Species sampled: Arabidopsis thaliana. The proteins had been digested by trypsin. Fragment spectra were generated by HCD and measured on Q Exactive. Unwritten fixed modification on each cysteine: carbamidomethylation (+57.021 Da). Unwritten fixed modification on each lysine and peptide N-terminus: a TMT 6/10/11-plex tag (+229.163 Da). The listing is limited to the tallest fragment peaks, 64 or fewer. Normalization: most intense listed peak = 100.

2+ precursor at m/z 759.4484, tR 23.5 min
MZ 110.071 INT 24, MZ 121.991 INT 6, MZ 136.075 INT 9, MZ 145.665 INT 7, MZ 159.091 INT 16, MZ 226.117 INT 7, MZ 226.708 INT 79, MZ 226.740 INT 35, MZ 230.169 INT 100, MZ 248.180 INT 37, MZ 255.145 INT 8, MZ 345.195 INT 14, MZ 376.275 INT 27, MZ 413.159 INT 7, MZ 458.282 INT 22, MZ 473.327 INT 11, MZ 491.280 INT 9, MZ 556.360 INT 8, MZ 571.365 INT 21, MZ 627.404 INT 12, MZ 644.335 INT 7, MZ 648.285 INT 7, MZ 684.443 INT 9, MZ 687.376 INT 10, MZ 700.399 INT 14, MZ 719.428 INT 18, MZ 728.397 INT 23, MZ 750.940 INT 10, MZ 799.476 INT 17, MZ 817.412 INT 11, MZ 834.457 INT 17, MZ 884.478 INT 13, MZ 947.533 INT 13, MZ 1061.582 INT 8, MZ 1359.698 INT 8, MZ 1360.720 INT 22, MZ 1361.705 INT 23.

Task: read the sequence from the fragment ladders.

Precursor at m/z 759.4484 and 2+, hence neutral mass 1516.882 Da.

y series read C-terminus first; origin at water plus a proton (19.018):
y1 376.275: +357.257 = K(+229.16)
y(n) 719.428: +343.153 = a gap that this step does not resolve
y(n) 834.457: +115.029 = D
y(n) 947.533: +113.076 = L/I
Delta (MH+ - last y): 570.36 = a gap that this step does not resolve

b ladder from the N-terminus, baseline proton = 1.007:
b1 345.195: +344.188 = D with the terminal +229.16
b2 458.282: +113.087 = L/I
b3 571.365: +113.083 = L/I
b4 684.443: +113.078 = L/I
b5 799.476: +115.033 = D

Partial sequence: DLLLD[343.153 Da]K. L stands for leucine or isoleucine, which have the same mass.

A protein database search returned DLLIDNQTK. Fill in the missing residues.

NQT weighs 343.149, for the gap of 343.153.
Its calculated mass is 1516.887 Da, and the precursor gives 1516.882.

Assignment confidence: 99%
Assigned peaks: tag ion 230.169, b1 345.195, y1 376.275, b2 458.282, b3 571.365, b4 684.443, y4 719.428, p-NH3++ 750.940, b5 799.476, y5 834.457, y6 947.533